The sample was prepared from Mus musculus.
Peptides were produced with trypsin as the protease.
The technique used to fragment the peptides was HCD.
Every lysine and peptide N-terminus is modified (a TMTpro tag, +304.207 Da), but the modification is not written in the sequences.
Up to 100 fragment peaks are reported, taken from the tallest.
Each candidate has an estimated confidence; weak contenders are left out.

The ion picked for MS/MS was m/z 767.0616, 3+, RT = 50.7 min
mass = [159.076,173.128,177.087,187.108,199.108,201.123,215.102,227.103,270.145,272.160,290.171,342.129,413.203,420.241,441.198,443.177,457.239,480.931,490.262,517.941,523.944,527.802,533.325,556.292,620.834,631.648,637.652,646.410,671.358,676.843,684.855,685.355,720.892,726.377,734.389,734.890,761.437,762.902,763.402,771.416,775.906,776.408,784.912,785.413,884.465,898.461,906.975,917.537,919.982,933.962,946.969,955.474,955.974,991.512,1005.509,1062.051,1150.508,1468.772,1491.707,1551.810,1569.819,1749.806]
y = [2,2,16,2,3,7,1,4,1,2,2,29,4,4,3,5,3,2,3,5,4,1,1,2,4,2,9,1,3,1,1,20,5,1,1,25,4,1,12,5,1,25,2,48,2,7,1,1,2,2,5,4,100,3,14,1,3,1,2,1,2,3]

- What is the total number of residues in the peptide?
  It contains 18 residues.

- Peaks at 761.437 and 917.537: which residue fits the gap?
  The separation is 156.100, consistent with arginine (R) at residue mass 156.101.

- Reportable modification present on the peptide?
  No modification to report.

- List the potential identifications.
  DLIDRHGEEVTPEDVLSA
Match confidence: almost certain, 99%
Alternatives: none

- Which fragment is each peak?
  y2-18 159.08, int(VT-28) 173.13, y2 177.09, int(DV-28) 187.11, int(TP) 199.11, int(VT) 201.12, int(DV) 215.10, int(PE) 227.10, y3-18 272.16, y3 290.17, int(PED) 342.13, b1 420.24, int(PEDV) 441.20, int(TPED) 443.18, b6^2 527.80, b2 533.33, b8^2 620.83, b3 646.41, b9-17^2 676.84, b9^2 685.36, b10-17^2 726.38, b10^2 734.89, b4 761.44, b11-18^2 776.41, b11^2 785.41, b13^2 898.46, b5 917.54, b14-18^2 946.97, b14^2 955.97, b15^2 1005.51, b16^2 1062.05, b10 1468.77, b11-18 1551.81, b11 1569.82

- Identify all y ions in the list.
  y2 and y3.

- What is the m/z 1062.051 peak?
  Assignment for m/z 1062.051: b16^2, i.e. the first 16 residues (DLIDRHGEEVTPEDVL), charge 2+.

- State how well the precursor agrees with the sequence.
  The expected m/z is 767.0627, making the error -1.5 ppm.